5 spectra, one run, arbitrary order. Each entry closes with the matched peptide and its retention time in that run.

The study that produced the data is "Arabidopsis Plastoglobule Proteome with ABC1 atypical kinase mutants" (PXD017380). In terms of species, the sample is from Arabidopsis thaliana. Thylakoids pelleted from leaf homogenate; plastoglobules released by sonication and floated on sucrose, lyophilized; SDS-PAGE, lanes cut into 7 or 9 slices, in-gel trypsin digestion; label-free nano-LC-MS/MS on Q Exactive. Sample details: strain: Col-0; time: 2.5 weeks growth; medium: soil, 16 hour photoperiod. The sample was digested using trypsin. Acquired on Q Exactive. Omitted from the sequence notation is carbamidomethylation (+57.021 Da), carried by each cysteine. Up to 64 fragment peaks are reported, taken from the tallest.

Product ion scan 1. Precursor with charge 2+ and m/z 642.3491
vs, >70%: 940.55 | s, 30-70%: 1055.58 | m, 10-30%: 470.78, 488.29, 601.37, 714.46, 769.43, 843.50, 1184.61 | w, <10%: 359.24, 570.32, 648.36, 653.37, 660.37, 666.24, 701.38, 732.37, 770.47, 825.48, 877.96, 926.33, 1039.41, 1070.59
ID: VEDPELLEAIR
Match probability: 0.99
Fragment assignments:
359.24	y3
488.29	y4
601.37	y5
714.46	y6
843.50	y7
940.55	y8
470.78	y8 2+
1055.58	y9
1184.61	y10
825.48	y7-H2O
tR = 37.4 min

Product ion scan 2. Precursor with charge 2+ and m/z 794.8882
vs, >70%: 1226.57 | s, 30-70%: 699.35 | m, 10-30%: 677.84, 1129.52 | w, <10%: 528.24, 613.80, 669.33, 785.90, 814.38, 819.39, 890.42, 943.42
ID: FSKPSVEDPYYTR
Match probability: 0.99
Fragment assignments:
699.35	y5
814.38	y6
943.42	y7
1129.52	y9
1226.57	y10
613.80	y10 2+
677.84	y11 2+
890.42	b8
669.33	y11-NH3 2+
785.90	parent-H2O 2+
528.24	int PSVED
tR = 29.5 min

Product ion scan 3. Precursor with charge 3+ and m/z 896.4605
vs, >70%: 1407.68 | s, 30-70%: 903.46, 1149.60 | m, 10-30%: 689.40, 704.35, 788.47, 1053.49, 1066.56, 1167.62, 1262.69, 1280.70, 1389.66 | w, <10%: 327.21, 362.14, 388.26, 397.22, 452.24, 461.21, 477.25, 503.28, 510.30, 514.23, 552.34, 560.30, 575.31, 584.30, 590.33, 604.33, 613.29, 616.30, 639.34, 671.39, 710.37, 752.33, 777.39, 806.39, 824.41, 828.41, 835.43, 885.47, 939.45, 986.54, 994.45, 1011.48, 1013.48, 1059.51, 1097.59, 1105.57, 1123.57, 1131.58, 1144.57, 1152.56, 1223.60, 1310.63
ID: HPELIVVDYTIPSAVNDNAELYSK
Match probability: 0.99
Fragment assignments:
510.30	y4
639.34	y5
710.37	y6
824.41	y7
939.45	y8
1053.49	y9
1152.56	y10
1223.60	y11
1310.63	y12
1407.68	y13
704.35	y13 2+
477.25	b4
590.33	b5
689.40	b6
788.47	b7
1066.56	b9
1167.62	b10
1280.70	b11
1389.66	y13-H2O
671.39	b6-H2O
1149.60	b10-H2O
1262.69	b11-H2O
552.34	int PELIV
tR = 40.2 min

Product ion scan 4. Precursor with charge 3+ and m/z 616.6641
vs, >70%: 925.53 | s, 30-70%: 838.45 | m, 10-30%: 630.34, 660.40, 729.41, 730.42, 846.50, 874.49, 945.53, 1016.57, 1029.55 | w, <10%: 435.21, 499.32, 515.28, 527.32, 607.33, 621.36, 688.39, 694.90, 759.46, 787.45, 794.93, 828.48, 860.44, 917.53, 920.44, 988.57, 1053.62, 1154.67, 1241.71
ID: TASEAFSTKPVVMINPR
Match probability: 0.99
Fragment assignments:
630.34	y5
729.41	y6
828.48	y7
925.53	y8
1053.62	y9
527.32	y9 2+
1154.67	y10
1241.71	y11
621.36	y11 2+
694.90	y12 2+
730.42	y13 2+
794.93	y14 2+
838.45	y15 2+
tR = 32.3 min

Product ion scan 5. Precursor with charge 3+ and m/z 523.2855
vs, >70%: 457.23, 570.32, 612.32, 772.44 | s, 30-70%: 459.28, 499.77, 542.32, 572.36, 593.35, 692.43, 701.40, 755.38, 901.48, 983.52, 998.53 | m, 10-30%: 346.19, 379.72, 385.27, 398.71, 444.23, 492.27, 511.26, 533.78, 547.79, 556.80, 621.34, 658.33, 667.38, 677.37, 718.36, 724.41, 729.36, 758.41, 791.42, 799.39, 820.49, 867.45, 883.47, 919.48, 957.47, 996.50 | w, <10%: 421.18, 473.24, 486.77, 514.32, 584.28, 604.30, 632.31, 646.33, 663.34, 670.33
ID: RYHLPEAELLNGR
Match probability: 0.99
Fragment assignments:
346.19	y3
459.28	y4
572.36	y5
701.40	y6
772.44	y7
901.48	y8
998.53	y9
499.77	y9 2+
457.23	b3
570.32	b4
667.38	b5
398.71	b6 2+
867.45	b7
996.50	b8
883.47	y8-H2O
547.79	y10-NH3 2+
542.32	a4
tR = 31.5 min